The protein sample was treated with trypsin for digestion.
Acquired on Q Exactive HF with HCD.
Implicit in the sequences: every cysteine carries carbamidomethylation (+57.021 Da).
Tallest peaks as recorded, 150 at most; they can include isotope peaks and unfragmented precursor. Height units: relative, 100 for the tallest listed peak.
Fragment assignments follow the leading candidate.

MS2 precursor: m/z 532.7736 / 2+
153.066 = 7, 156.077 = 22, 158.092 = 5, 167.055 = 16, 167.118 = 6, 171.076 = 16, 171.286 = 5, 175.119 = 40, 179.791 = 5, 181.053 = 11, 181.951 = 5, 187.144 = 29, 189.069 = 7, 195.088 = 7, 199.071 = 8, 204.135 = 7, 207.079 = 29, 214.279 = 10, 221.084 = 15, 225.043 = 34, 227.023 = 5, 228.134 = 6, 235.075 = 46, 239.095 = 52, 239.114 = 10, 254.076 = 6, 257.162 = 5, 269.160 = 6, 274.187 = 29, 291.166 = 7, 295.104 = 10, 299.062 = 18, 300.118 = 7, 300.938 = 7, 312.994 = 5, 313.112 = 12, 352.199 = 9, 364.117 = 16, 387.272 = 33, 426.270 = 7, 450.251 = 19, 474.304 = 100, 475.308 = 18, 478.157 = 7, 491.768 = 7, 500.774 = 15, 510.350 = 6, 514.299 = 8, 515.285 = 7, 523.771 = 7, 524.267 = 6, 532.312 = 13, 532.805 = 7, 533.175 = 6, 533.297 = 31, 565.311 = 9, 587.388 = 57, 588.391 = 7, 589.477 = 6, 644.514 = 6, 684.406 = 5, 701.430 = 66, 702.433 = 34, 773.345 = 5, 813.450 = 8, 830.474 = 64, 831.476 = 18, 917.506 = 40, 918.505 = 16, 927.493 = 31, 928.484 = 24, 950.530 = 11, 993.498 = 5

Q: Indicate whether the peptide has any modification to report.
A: Yes, this peptide has oxidation on M1.

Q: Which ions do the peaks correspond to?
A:
y1 +R 175.119
y2 +V 274.187
y3 +I 387.272
y4 +S 474.304
y5 +L 587.388
y6 +N 701.430
y7 +E 830.474
y8 +S 917.506
b2 +M(ox)S 235.075
b3 +E 364.117
b4 +N 478.157
y1-NH3 158.092
y2-NH3 257.162
y6-NH3 684.406
y7-NH3 813.450
y8-H2O++ 450.251
b2-CH4SO 171.076
b3-CH4SO 300.118
b7-H2O 773.345
a2 207.079
prec-CH4SO++ 500.774
prec-H2O++ 523.771
internal-NL 228.134
y4 M+1 475.308
y5 M+1 588.391
y6 M+1 702.433
y7 M+1 831.476
y8 M+1 918.505

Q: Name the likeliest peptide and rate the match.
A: M(ox)SENLSIVR, near certain

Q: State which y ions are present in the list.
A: y1, y2, y3, y4, y5, y6, y7 and y8.